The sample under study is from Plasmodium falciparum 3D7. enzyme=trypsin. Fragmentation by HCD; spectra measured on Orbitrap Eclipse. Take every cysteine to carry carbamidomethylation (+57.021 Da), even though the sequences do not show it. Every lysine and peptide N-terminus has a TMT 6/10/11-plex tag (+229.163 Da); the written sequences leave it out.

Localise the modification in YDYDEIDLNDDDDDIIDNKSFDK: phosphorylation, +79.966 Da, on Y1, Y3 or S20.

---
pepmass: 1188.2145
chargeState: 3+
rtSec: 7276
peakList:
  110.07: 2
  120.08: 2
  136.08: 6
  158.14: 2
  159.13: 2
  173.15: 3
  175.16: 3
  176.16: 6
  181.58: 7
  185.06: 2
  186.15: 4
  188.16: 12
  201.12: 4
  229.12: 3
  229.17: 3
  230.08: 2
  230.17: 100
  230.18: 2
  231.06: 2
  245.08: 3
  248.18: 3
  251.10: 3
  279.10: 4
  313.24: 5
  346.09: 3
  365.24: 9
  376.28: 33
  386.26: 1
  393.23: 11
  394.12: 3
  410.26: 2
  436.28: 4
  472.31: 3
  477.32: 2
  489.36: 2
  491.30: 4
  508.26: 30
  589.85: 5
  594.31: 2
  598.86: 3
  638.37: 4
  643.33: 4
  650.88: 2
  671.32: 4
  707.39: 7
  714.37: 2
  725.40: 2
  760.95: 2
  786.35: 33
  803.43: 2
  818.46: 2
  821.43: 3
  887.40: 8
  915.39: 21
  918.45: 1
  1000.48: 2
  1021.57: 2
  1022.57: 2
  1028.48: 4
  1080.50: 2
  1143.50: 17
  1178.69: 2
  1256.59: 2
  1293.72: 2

The modification must be on S20, not on Y3, to fit b4 at 786.35, b5 at 915.39 and b7 at 1143.50. b2 at 508.26, b4 at 786.35 and b5 at 915.39 will fit S20 but will not fit Y1. The position is S20, as in YDYDEIDLNDDDDDIIDNKS[+79.9663]FDK.

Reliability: 0.99
Annotated peaks: 120.08 F immonium; 136.08 Y immonium; 201.12 ID-28 internal; 229.12 ID internal; 230.08 ND internal; 230.17 whole tag; 231.06 DD internal; 245.08 DE internal; 251.10 DY-28 internal; 279.10 DY internal; 346.09 DDD internal; 365.24 a1; 376.28 y1; 393.23 b1; 394.12 DYD internal; 472.31 NK internal; 491.30 y2; 508.26 b2; 589.85 y6-98(2+); 638.37 y3; 643.33 a3; 671.32 b3; 707.39 y4-98; 786.35 b4; 887.40 a5; 915.39 b5; 1000.48 a6; 1028.48 b6; 1143.50 b7; 1178.69 y6-98; 1256.59 b8; 1293.72 y7-98